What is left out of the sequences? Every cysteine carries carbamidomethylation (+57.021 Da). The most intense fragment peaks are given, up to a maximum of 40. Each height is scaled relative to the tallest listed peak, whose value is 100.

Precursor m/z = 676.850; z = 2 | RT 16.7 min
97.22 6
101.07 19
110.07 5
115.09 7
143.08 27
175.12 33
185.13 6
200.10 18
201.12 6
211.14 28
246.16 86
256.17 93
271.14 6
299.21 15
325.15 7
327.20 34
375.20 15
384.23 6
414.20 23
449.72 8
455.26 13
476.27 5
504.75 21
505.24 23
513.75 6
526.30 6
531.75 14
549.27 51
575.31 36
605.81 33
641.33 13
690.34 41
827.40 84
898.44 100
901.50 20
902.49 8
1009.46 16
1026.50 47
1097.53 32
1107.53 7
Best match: AALAQAHDTVEAR [0.99]
Modifications: none
Theoretical neutral mass: 1351.6844 Da
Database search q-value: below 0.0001
Precursor neutral mass: 1351.685 Da
Ion assignments:
898.44 → y8
256.17 → b3
246.16 → y2
827.40 → y7
549.27 → y10++
1026.50 → y9
690.34 → y6
575.31 → y5
327.20 → b4
175.12 → y1
605.81 → y11++
1097.53 → y10
143.08 → b2
505.24 → y9-NH3++
414.20 → y7++
504.75 → y9-H2O++
101.07 → Imm-Q
200.10 → int(AQ)
1009.46 → y9-NH3
375.20 → y3
299.21 → a4
641.33 → y12++
455.26 → b5
449.72 → y8++
1107.53 → b11
115.09 → a2
185.13 → int(AL)
513.75 → y9++
384.23 → int(ALAQ)
271.14 → int(AQA)
526.30 → b6
201.12 → int(TV)
110.07 → Imm-H

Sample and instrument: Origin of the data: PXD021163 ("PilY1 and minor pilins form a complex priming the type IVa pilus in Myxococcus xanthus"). Organism: Myxococcus xanthus DK 1622. Digestion enzyme: trypsin. The mass spectrometer used for acquisition was Q Exactive.